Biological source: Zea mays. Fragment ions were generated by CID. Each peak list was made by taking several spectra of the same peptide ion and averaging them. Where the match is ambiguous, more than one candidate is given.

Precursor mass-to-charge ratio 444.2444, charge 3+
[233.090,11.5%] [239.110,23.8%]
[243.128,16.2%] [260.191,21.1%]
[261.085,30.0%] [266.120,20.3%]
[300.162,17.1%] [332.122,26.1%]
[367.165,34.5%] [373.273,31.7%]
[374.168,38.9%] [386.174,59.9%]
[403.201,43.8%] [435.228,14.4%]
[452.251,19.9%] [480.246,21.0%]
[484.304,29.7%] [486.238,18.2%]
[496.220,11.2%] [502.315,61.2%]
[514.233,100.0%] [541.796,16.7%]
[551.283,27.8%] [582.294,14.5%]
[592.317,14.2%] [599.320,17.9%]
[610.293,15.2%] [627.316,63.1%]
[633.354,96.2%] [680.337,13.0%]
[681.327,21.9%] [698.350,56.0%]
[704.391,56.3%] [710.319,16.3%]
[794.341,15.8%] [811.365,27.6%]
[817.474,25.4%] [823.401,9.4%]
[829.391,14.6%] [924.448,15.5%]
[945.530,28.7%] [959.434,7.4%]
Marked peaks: y(2) +IK 260.191 | y(3) +L 373.273 | y(4) +E 502.315 | y(5) +M 633.354 | y(6) +A 704.391 | y(7) +L 817.474 | y(8) +Q 945.530 | y(9)++ +H 541.796 | y(10)++ +T 592.317 | b(3) +FTH 386.174 | b(4) +Q 514.233 | b(5) +L 627.316 | b(6) +A 698.350 | b(7) +M 829.391 | y(4)-H2O 484.304 | b(4)-H2O 496.220 | b(5)-NH3 610.293 | b(6)-H2O 680.337 | b(6)-NH3 681.327 | a(4) 486.238 | a(5) 599.320 | ME-CO internal 233.090 | TH internal 239.110 | EL internal 243.128 | ME internal 261.085 | HQ internal 266.120 | AME internal 332.122 | THQ internal 367.165 | MEL internal 374.168 | THQL internal 480.246
Call: FTHQLAMELIK (confidence 99%)
Modifications: none; Chemical formula: C61H99N15O16S; Share of listed intensity explained: 81%; Bond coverage: 9 of 10